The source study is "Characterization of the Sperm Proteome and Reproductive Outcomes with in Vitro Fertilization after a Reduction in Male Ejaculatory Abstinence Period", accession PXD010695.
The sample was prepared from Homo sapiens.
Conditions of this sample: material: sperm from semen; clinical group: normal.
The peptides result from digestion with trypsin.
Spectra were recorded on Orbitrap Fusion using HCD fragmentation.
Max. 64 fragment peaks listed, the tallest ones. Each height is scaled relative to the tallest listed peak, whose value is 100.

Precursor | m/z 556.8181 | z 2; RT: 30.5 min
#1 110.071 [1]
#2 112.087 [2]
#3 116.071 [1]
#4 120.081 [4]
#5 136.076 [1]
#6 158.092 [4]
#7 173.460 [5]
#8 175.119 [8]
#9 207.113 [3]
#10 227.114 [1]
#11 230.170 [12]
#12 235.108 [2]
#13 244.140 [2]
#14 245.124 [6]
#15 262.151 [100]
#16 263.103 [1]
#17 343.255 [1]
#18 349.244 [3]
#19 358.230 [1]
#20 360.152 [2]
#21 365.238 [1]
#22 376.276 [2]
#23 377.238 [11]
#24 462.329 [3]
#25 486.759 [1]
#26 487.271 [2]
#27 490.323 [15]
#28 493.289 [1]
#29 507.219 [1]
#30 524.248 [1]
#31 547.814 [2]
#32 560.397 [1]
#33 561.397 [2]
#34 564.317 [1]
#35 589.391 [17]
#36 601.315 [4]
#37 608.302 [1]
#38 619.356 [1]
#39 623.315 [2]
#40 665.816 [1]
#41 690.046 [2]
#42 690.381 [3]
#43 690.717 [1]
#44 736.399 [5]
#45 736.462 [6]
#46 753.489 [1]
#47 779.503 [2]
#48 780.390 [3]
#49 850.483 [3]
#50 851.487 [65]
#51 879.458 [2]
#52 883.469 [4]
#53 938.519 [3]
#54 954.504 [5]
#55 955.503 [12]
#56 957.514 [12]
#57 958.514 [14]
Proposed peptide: (+229.16)-FLVFN(+0.98)SR
ID confidence: almost certain
Mods: a TMT 6/10/11-plex tag on the N-terminus and deamidation on N5; Chemical formula: C50[13C]4H82N11[15N]O13; Calculated mass: 1111.6229 Da; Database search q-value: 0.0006; Organism: Homo sapiens; Neutral mass: 1111.622 Da
Assigned peaks:
175.119	y1
262.151	y2
524.248	y4
623.315	y5
736.399	y6
377.238	b1
490.323	b2
589.391	b3
736.462	b4
851.487	b5
938.519	b6
158.092	y1-NH3
244.140	y2-H2O
245.124	y2-NH3
360.152	y3-NH3
507.219	y4-NH3
349.244	a1
462.329	a2
561.397	a3
547.814	precursor-H2O(2+)
235.108	internal FN(+0.98)-CO
263.103	internal FN(+0.98)
112.087	Imm-R-NH3
120.081	Imm-F
230.170	intact tag